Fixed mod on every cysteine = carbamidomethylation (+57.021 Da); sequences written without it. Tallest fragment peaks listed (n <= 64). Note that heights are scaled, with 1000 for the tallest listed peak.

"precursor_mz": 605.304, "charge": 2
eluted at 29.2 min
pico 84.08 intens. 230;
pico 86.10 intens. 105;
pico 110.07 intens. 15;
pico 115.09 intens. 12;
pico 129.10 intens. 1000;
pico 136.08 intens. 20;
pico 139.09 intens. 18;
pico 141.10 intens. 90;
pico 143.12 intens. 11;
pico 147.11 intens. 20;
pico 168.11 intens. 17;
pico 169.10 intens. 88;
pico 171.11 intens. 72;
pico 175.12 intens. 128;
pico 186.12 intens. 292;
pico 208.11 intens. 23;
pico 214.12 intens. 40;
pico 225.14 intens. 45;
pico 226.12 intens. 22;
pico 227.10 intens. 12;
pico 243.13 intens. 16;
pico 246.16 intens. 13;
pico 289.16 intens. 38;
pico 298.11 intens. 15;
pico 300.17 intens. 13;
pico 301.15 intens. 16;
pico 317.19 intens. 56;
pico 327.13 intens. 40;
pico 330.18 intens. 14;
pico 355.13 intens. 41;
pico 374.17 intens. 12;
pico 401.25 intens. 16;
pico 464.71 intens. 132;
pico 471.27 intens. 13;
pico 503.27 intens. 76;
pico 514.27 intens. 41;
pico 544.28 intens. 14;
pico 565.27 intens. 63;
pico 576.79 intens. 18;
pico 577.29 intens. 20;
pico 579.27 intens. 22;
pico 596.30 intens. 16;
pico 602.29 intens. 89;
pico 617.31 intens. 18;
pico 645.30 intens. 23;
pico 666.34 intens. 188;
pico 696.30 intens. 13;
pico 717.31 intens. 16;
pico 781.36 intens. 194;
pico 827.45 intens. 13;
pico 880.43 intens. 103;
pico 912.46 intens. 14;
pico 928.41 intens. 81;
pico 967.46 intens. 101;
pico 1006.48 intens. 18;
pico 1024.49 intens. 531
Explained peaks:
imm K-NH3	84.08
imm Y	136.08
b2-H2O	168.11
b2-NH3	169.10
y1	175.12
b2	186.12
b3-H2O	225.14
b3-NH3	226.12
y2	246.16
y3-NH3	300.17
y3	317.19
b4	330.18
y4	503.27
b6	544.28
y10^2	576.79
y10^2 13C	577.29
prec-H2O^2	596.30
y5	666.34
y6	781.36
y7	880.43
y8	967.46
y9-H2O	1006.48
y9	1024.49
Candidate: GKGSVDYWAAR - 0.99
Formula: C54H80N16O16 | Explained intensity: 51% | Protein match: Large ribosomal subunit protein uL16 (rplP, A1B034) | Residues: 86-96 | Measured neutral mass: 1208.593 Da | Order taken from the database: none

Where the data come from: The sample was prepared from Paracoccus denitrificans PD1222. Recorded for this sample: strain: PD1222; material: cells; time: mid-exponential phase; extract: SDS lysate, tryptic peptides (SP3). Proteins were digested with trypsin. MS instrument: Q Exactive.